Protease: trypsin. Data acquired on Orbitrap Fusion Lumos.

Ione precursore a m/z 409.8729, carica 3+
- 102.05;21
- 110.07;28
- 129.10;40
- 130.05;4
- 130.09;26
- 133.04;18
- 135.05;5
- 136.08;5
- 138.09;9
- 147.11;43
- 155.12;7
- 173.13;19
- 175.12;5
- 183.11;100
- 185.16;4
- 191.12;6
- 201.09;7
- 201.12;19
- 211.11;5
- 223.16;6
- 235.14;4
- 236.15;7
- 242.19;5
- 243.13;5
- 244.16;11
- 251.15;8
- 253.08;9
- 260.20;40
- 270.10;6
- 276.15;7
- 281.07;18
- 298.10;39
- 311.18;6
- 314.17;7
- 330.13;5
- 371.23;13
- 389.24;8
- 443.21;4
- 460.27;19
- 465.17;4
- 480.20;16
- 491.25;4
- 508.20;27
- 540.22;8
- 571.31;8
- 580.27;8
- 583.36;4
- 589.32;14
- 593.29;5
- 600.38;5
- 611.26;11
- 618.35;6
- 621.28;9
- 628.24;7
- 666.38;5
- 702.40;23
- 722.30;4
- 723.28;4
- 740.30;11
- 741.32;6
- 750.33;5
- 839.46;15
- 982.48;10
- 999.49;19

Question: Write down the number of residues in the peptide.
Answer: Length: 10 residues.

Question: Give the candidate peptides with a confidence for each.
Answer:
#1 EVC(cam)HLEAELK | 0.99

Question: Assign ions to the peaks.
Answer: 102.05 is a1; 110.07 is Imm-H; 129.10 is y1-H2O; 130.09 is y1-NH3; 133.04 is Imm-C(cam); 147.11 is y1; 201.09 is int. EA; 201.12 is a2; 211.11 is b2-H2O; 223.16 is int. HL-CO; 242.19 is y2-H2O; 243.13 is int. LE; 251.15 is int. HL; 260.20 is y2; 270.10 is int. C(cam)H-CO; 298.10 is int. C(cam)H; 314.17 is int. LEA; 330.13 is int. EAE; 371.23 is y3-H2O; 389.24 is y3; 443.21 is int. LEAE; 460.27 is y4; 491.25 is y8-H2O++; 508.20 is b4-H2O; 540.22 is int. C(cam)HLE; 571.31 is y5-H2O; 589.32 is y5; 621.28 is b5-H2O; 702.40 is y6; 750.33 is b6-H2O; 839.46 is y7; 999.49 is y8

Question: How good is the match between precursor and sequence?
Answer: Compared with the calculated m/z (409.8728), the error amounts to +0.3 ppm.